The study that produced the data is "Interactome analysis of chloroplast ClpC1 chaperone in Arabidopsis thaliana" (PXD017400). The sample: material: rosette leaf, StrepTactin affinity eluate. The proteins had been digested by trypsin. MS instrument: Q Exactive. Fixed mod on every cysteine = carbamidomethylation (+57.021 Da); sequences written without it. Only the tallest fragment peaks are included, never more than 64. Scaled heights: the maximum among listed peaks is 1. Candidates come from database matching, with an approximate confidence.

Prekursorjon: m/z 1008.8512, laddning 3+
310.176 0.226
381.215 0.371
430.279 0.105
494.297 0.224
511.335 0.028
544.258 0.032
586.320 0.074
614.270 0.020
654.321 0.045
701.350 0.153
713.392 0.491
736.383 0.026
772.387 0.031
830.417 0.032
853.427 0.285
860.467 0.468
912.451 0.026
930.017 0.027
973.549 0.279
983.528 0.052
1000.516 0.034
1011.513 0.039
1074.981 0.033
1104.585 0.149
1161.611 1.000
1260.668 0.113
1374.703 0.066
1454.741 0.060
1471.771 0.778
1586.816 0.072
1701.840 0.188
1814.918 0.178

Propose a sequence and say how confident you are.
* [Gln->pyro-Glu]-QVVALCQAPFLLDDPNVGMLFPADAIAR: confident, 99%

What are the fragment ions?
310.176 = b3+, 381.215 = b4+, 430.279 = y4+, 494.297 = b5+, 586.320 = internal PFLLD, 654.321 = b6+, 701.350 = internal PFLLDD, 713.392 = y7+, 736.383 = y14++, 853.427 = b8+, 860.467 = y8+, 973.549 = y9+, 1104.585 = y10+, 1161.611 = y11+, 1260.668 = y12+, 1374.703 = y13+, 1454.741 = y14-NH3+, 1471.771 = y14+, 1586.816 = y15+, 1701.840 = y16+, 1814.918 = y17+

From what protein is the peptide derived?
Glutamate--glyoxylate aminotransferase 1 (GGAT1, Q9LR30), residues 61 to 88.

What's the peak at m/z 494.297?
What appears at m/z 494.297 is b5+, namely the first 5 residues (QVVAL), charge 1+.

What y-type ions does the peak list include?
y4, y7, y8, y9, y10, y11, y12, y13, y14, y15, y16 and y17.